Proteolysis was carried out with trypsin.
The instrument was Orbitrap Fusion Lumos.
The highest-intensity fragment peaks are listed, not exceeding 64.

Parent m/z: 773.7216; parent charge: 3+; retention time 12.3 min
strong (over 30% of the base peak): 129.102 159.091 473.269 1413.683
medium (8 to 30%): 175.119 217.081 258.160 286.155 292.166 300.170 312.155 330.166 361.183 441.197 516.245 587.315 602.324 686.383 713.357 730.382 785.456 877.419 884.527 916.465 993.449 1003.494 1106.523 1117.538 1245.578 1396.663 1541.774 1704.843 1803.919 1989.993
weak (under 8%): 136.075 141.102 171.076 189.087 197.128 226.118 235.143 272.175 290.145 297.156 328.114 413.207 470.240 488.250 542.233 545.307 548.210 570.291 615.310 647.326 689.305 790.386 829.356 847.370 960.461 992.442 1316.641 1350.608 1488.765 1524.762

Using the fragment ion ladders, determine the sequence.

A neutral mass of 2318.143 Da follows from the precursor at m/z 773.7216 with charge 3+.

Beginning at water plus a proton (19.018), read the y ions from the C-terminus:
y1 175.119: +156.101 = R
y2 290.145: +115.026 = D
y3 361.183: +71.038 = A
y5 602.324: +241.141 = a gap that may be L/I + Q (this step gives no order)
y6 730.382: +128.058 = Q
y7 916.465: +186.083 = W
y8 1003.494: +87.029 = S
y9 1117.538: +114.044 = N
y ion 1413.683: +296.145 = an unread stretch
y ion 1541.774: +128.091 = K
y ion 1704.843: +163.069 = Y
y ion 1803.919: +99.076 = V
y ion 1989.993: +186.074 = W
Subtract the last y ion from the whole peptide (MH+): 329.16 = an unread stretch

Reading the b ions from the N-terminus, with a proton (1.007) as the start:
b2 217.081: +216.074 = a gap that may be D + T, or E + S (this step gives no order)
b3 330.166: +113.085 = L/I
b4 516.245: +186.079 = W
b5 615.310: +99.065 = V

Putting the steps together: <gap 216.074>LWVYK<gap 296.145>NSWQ<gap 241.141>ADR. This is not a full sequence. Leu and Ile weigh the same, so both are written L.

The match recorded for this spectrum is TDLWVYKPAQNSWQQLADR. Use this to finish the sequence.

TD weighs 216.075, for the gap of 216.074.
PAQ weighs 296.148, for the gap of 296.145.
QL weighs 241.143, for the gap of 241.141.
Peptide mass: 2318.144 Da (calculated).

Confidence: 0.99
Annotation: 136.075 immonium Y, 159.091 immonium W, 175.119 y1+, 189.087 a2+, 217.081 b2+, 258.160 int. WV-CO, 272.175 int. LW-CO, 286.155 int. WV, 290.145 y2+, 292.166 int. YK, 297.156 int. PAQ, 300.170 int. LW, 312.155 b3-H2O+, 330.166 b3+, 361.183 y3+, 488.250 a4+, 516.245 b4+, 587.315 a5+, 602.324 y5+, 615.310 b5+, 713.357 y6-NH3+, 730.382 y6+, 916.465 y7+, 1003.494 y8+, 1117.538 y9+, 1396.663 y12-NH3+, 1413.683 y12+, 1524.762 y13-NH3+, 1541.774 y13+, 1704.843 y14+, 1803.919 y15+, 1989.993 y16+